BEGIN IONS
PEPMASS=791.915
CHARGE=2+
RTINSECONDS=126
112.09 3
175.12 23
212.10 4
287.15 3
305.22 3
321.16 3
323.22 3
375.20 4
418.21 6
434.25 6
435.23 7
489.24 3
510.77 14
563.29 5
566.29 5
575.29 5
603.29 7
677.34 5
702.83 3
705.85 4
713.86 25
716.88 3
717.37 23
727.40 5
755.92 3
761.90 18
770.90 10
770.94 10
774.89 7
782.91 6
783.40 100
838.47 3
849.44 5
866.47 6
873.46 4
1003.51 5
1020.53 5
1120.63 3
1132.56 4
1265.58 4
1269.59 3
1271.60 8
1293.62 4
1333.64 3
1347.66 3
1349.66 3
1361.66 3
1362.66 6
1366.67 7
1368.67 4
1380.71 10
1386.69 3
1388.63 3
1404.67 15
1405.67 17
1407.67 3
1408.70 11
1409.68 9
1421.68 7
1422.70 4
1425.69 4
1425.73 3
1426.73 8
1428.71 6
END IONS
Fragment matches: [(175.12, "y1 +R"), (435.23, "y3 +PY"), (717.37, "y6 +PNA"), (873.46, "y7 +R"), (1020.53, "y8 +F"), (510.77, "y8++"), (575.29, "y9++ +E"), (434.25, "b1 +[TMTpro]-E"), (563.29, "b2 +E"), (866.47, "b4 +FR"), (1408.70, "b9"), (321.16, "y2-NH3"), (418.21, "y3-NH3"), (489.24, "y4-NH3"), (603.29, "y5-NH3"), (1003.51, "y8-NH3"), (1132.56, "y9-NH3"), (849.44, "b4-NH3"), (566.29, "b7-NH3++"), (838.47, "a4"), (1380.71, "a9"), (782.91, "prec-H2O++"), (783.40, "prec-NH3++"), (212.10, "internal PN"), (112.09, "immonium R-NH3")]
Likeliest peptide: [TMTpro]-EEFRPNAPYR (99%)
PTMs: a TMTpro tag on the N-terminus | Monoisotopic mass: 1581.8224 Da | Explained intensity: 53% | Bonds covered: 6 of 9 | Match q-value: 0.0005 | Protein: 4-aminobutyrate aminotransferase, mitochondrial (ABAT, P80404) | Position in protein: 368-377 | Species: Homo sapiens | Neutral mass: 1581.815 Da | Residues the ladder does not order: P5-A7, P8-Y9

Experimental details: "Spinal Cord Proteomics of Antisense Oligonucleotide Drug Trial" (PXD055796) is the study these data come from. The sample material stems from Homo sapiens. Digestion: trypsin. Mass spectrometer Orbitrap Astral, fragmentation HCD.